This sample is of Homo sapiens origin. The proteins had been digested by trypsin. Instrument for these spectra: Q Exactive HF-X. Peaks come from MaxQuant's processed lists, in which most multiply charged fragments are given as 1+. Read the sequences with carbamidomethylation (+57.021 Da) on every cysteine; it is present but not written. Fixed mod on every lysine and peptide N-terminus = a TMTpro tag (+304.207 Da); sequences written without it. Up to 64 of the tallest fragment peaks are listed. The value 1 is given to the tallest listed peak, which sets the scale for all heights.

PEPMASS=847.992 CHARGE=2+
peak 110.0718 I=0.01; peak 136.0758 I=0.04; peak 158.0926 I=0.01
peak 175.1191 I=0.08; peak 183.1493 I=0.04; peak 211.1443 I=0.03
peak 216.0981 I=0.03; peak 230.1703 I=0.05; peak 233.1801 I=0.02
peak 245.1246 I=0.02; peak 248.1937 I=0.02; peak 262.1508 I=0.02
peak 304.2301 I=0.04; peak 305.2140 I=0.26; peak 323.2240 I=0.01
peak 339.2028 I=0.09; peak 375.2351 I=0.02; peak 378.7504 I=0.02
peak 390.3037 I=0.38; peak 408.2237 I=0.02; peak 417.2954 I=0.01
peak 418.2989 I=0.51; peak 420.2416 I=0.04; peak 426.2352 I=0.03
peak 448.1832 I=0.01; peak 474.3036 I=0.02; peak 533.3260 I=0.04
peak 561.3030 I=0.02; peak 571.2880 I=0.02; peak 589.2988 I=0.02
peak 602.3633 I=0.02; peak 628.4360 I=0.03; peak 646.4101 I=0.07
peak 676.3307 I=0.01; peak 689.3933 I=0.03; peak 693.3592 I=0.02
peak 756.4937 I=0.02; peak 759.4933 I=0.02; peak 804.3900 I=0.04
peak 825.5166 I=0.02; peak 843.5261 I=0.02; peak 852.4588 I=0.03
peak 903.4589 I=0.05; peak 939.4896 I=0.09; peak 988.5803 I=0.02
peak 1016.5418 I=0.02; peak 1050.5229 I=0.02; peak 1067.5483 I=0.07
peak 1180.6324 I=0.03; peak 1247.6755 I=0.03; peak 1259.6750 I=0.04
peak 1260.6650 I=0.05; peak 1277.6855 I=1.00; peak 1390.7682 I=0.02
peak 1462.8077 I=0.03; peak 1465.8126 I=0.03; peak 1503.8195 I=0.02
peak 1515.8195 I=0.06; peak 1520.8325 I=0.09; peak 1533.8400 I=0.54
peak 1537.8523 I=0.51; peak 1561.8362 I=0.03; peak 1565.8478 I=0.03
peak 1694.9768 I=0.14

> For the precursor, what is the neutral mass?
The neutral mass is 1693.969 Da, from (m/z − 1.00728) × 2.

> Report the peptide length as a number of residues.
It contains 12 residues.

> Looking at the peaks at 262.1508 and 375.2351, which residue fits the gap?
Gap 113.0843: leucine or isoleucine (L/I), residue mass 113.0841.

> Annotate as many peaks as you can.
136.0758	Y immonium
158.0926	y1-NH3
175.1191	y1
183.1493	int. PL-CO
211.1443	int. PL
216.0981	int. QS
245.1246	y2-NH3
262.1508	y2
305.2140	whole tag
339.2028	int. PLQ
375.2351	y3
390.3037	a1
418.2989	b1
426.2352	int. PLQS
474.3036	y4
589.2988	int. PLQSY
602.3633	y5
628.4360	b3
676.3307	int. PLQSYS
689.3933	y6
756.4937	b4
825.5166	b5-H2O
843.5261	b5
852.4588	y7
939.4896	y8
988.5803	b6-H2O
1050.5229	y9-NH3
1067.5483	y9
1180.6324	y10
1259.6750	y11-H2O
1260.6650	y11-NH3
1277.6855	y11
1694.9768	precursor

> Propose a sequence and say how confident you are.
IPLQSYSQVISR [0.99]

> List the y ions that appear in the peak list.
y1, y2, y3, y4, y5, y6, y7, y8, y9, y10 and y11.